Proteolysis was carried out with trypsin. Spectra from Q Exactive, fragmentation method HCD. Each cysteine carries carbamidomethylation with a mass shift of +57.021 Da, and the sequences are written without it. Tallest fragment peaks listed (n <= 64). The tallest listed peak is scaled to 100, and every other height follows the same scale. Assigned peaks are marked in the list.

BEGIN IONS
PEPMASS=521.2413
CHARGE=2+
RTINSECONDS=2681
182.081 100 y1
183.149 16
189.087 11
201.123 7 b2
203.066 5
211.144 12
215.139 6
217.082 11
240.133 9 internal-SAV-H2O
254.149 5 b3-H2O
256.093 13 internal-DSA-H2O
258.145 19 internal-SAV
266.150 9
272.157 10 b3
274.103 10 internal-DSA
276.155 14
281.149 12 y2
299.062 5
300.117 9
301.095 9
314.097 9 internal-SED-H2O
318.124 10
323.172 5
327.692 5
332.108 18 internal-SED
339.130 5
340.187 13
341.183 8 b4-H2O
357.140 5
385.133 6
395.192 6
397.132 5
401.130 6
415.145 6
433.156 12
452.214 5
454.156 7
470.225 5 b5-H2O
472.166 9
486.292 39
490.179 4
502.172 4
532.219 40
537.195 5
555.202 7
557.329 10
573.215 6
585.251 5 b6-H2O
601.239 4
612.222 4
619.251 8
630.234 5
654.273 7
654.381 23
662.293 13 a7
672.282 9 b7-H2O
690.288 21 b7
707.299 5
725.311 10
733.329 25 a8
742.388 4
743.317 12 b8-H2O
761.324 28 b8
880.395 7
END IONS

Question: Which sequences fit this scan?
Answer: {"SLASEDSAVY": "99%"}

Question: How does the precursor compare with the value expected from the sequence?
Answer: The error is +1.8 ppm, given a calculated m/z of 521.2404.